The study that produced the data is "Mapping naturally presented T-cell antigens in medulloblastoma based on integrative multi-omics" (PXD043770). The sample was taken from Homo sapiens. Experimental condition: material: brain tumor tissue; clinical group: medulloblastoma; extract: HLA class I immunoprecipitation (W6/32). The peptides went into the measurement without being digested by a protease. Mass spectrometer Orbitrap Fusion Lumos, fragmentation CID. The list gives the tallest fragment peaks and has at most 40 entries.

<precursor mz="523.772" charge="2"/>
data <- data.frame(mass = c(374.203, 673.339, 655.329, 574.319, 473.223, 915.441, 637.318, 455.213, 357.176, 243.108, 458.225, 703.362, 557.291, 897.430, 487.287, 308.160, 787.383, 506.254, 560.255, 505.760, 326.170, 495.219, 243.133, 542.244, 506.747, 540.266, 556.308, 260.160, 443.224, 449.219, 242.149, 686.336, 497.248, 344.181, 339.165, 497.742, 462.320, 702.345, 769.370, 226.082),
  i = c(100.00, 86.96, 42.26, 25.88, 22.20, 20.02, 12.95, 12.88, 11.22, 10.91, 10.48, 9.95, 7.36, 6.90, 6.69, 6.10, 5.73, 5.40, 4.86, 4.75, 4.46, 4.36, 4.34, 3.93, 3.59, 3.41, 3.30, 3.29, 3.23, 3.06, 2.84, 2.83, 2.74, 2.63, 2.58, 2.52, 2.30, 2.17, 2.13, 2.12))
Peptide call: ETIESINQL
Match probability: 0.99
PTMs: none | Explained intensity: 86% | Precursor neutral mass: 1045.529 Da
Peak identities:
260.160 → y2
374.203 → y3
487.287 → y4
574.319 → y5
703.362 → y6
344.181 → b3
473.223 → b4
560.255 → b5
673.339 → b6
787.383 → b7
915.441 → b8
242.149 → y2-H2O
243.133 → y2-NH3
357.176 → y3-NH3
556.308 → y5-H2O
557.291 → y5-NH3
686.336 → y6-NH3
326.170 → b3-H2O
455.213 → b4-H2O
542.244 → b5-H2O
655.329 → b6-H2O
769.370 → b7-H2O
897.430 → b8-H2O
243.108 → internal NQ
443.224 → internal SINQ